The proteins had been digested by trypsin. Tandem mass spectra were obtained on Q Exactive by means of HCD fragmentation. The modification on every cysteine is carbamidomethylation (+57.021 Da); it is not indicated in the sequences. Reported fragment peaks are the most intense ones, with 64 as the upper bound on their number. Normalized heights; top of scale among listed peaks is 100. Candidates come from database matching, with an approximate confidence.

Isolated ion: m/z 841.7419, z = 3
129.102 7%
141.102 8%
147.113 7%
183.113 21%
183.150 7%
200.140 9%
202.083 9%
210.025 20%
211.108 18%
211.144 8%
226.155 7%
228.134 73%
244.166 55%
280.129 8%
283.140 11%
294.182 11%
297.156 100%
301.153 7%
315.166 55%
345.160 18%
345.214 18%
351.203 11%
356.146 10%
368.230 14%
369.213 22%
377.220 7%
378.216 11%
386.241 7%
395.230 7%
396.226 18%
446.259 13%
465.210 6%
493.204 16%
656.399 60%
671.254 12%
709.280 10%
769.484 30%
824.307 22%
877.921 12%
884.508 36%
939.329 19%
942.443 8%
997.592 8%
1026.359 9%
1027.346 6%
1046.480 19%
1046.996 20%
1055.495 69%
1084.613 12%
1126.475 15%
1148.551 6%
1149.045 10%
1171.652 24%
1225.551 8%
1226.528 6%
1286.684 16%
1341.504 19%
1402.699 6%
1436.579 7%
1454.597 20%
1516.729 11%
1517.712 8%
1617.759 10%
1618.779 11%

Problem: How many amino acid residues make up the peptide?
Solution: A total of 23 residues.

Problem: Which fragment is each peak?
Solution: 297.156 (b3-H2O), 228.134 (b2), 1055.495 (y19^2), 656.399 (y6), 244.166 (y2), 315.166 (b3), 884.508 (y8), 769.484 (y7), 1171.652 (y11), 1046.996 (y19-NH3^2), 1046.480 (y19-H2O^2), 396.226 (b4-H2O), 211.108 (b2-NH3), 345.214 (y3), 493.204 (int(PEEH)), 1286.684 (y12), 446.259 (y4), 1084.613 (y10), 877.921 (y16^2), 1516.729 (y14), 283.140 (int(NSV-H2O)), 356.146 (int(PEE)), 709.280 (int(PEEHTD)), 1617.759 (y15), 1149.045 (y21^2 M+1), 200.140 (a2), 202.083 (int(NS)), 942.443 (y17^2), 997.592 (y9), 211.144 (int(LP)), 147.113 (y1), 226.155 (y2-H2O), 129.102 (y1-H2O), 301.153 (int(NSV)), 183.150 (int(LP-CO)), 1148.551 (y21^2)

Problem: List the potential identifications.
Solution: LNSVPEEHTDDN(+0.98)SSIDLPLTTPK [0.98]